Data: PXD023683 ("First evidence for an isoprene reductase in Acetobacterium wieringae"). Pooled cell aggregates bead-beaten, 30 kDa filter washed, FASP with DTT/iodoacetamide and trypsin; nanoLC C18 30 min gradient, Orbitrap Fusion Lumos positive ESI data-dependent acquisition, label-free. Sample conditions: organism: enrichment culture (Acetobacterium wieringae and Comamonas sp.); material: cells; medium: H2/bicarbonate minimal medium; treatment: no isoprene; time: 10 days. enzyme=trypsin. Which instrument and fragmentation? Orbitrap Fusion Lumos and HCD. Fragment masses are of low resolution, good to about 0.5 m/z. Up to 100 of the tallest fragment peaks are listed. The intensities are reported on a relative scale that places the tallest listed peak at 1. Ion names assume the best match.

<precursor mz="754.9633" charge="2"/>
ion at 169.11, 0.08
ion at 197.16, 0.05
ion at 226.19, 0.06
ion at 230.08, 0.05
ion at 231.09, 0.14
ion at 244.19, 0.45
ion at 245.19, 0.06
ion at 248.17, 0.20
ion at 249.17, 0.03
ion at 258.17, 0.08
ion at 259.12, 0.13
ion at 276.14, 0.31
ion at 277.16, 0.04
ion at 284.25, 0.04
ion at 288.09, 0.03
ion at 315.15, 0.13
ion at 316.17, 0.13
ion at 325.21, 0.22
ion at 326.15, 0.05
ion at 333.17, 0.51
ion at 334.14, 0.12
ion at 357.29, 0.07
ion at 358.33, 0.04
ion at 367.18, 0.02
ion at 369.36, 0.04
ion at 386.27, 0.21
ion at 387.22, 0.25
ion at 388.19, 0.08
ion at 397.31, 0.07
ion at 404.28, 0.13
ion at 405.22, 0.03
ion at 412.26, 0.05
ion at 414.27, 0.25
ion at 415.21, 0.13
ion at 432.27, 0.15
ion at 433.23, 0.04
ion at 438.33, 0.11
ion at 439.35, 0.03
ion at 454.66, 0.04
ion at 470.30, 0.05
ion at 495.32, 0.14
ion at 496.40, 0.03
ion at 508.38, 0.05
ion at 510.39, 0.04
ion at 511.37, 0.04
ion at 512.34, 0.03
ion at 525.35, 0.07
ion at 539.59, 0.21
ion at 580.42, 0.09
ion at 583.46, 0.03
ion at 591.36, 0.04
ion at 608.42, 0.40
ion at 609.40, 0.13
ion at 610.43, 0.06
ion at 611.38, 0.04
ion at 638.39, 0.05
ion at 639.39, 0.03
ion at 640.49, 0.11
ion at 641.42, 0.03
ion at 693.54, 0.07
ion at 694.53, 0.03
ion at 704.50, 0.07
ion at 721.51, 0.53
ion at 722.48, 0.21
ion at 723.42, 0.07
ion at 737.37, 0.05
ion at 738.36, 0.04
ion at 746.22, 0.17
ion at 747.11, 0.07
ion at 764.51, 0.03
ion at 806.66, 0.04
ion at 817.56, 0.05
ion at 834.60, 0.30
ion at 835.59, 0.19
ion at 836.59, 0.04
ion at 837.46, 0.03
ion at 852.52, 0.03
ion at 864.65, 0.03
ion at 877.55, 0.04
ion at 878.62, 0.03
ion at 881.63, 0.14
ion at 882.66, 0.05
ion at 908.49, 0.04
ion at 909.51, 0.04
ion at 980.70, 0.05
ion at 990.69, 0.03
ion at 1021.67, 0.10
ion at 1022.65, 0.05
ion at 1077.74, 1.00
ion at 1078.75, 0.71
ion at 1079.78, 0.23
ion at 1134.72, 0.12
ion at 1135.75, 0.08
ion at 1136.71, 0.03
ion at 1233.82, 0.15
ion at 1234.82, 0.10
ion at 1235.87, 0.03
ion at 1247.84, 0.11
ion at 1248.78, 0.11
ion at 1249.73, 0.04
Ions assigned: y_2 +PK at 244.19, y_3 +I at 357.29, y_4 +I at 470.30, y_5 +L at 583.46, y_6 +G at 640.49, y_8 +QL at 881.63, y_9 +V at 980.70, y_10 +P at 1077.74, y_10++ at 539.59, y_12 +GV at 1233.82, b_2 +QF at 276.14, b_3 +G at 333.17, b_4 +V at 432.27, y_2-H2O at 226.19, y_8-NH3 at 864.65, b_2-H2O at 258.17, b_2-NH3 at 259.12, b_3-H2O at 315.15, b_3-NH3 at 316.17, b_4-H2O at 414.27, b_5-H2O at 511.37, b_8-NH3 at 852.52, b_9-H2O at 908.49, b_9-NH3 at 909.51, b_10-H2O at 1021.67, b_11-H2O at 1134.72, b_12-H2O at 1247.84, a_2 at 248.17, a_4 at 404.28, parent-H2O++ at 746.22, b_4 M+1 at 433.23, y_6 M+1 at 641.42, y_8 M+1 at 882.66, y_10 M+1 at 1078.75, y_12 M+1 at 1234.82
Sequence: QFGVPVQLGLIIPK
Confidence: firm, 99%
Other contenders: none close
Mods: none | Elemental formula: C73H121N17O17 | Monoisotopic mass: 1507.9126 Da | Mass error: -0.4 ppm | Bond coverage: 10 of 13 | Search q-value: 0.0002 | Residues the ladder does not order: Q1-F2, Q7-L8, P13-K14